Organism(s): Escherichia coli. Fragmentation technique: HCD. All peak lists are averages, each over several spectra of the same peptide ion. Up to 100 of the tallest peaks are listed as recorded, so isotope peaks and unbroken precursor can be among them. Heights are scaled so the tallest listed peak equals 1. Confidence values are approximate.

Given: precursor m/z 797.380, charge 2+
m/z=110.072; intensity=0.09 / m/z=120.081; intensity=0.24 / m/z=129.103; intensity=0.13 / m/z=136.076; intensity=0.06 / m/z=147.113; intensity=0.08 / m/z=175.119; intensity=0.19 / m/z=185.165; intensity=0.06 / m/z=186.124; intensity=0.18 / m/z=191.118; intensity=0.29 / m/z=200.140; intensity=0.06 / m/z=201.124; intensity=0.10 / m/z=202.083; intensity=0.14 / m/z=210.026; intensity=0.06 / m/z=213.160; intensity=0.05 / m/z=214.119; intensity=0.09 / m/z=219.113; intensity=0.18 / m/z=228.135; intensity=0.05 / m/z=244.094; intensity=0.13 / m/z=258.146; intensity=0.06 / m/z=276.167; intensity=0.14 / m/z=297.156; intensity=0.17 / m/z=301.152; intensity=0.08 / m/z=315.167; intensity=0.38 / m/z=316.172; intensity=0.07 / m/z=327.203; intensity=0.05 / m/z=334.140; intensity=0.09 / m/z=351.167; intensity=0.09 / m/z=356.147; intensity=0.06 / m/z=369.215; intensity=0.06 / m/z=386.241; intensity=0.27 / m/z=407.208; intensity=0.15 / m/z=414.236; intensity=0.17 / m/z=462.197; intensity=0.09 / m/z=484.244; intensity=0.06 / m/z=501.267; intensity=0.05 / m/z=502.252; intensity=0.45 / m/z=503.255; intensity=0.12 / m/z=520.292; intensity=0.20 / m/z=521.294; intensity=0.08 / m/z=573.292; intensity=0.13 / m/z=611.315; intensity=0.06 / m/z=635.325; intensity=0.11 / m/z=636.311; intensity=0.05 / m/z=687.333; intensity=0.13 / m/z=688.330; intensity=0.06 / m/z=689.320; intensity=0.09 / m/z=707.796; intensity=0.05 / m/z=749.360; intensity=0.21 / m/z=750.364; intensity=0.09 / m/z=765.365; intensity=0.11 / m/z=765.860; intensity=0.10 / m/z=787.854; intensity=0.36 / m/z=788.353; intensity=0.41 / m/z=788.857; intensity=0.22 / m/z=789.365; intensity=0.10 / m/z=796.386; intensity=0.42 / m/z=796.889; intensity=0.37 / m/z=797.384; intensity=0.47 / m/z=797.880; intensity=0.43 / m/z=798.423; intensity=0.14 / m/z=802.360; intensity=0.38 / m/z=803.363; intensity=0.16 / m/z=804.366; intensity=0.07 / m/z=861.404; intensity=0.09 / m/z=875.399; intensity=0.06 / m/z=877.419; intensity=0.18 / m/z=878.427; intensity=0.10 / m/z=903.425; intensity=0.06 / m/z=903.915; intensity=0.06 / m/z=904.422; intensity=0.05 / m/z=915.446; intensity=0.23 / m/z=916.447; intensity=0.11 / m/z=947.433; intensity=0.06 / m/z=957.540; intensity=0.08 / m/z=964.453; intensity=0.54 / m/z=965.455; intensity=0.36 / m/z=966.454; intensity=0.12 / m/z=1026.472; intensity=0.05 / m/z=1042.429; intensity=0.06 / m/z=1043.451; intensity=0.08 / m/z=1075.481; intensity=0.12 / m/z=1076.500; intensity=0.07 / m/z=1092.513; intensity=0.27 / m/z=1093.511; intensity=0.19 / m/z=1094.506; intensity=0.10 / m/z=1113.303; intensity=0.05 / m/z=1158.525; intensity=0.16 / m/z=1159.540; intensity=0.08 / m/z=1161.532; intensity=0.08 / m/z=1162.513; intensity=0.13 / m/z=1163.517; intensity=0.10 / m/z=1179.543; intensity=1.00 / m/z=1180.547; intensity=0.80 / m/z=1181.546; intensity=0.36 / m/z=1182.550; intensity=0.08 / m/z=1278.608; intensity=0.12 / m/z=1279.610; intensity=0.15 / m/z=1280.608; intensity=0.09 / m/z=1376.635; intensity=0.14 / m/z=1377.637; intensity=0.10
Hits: {"LSN(+0.98)VSQSQNDLMTR": 0.98}
Cleavages seen: 12 of 13; Protein's organism: Escherichia coli
Matched peaks:
ion	m/z
y(1)+	175.119
b(2)+	201.124
y(2)+	276.167
internal-VSQ-H2O	297.156
internal-VSQ	315.167
internal-VSQ isotope	316.172
y(3)+	407.208
b(5)-H2O+	484.244
b(5)+	502.252
b(5)+ isotope	503.255
y(4)+	520.292
y(4)+ isotope	521.294
y(5)+	635.325
y(6)+	749.360
y(6)+ isotope	750.364
prec++	797.384
prec++ isotope	797.880
y(7)+	877.419
y(7)+ isotope	878.427
y(8)-NH3+	947.433
y(8)+	964.453
y(8)+ isotope	965.455
y(8)+ 2nd isotope	966.454
y(9)-NH3+	1075.481
y(9)-NH3+ isotope	1076.500
y(9)+	1092.513
y(9)+ isotope	1093.511
y(9)+ 2nd isotope	1094.506
y(10)-H2O+	1161.532
y(10)-NH3+	1162.513
y(10)-NH3+ isotope	1163.517
y(10)+	1179.543
y(10)+ isotope	1180.547
y(10)+ 2nd isotope	1181.546
y(10)+ 3rd isotope	1182.550
y(11)+	1278.608
y(11)+ isotope	1279.610
y(11)+ 2nd isotope	1280.608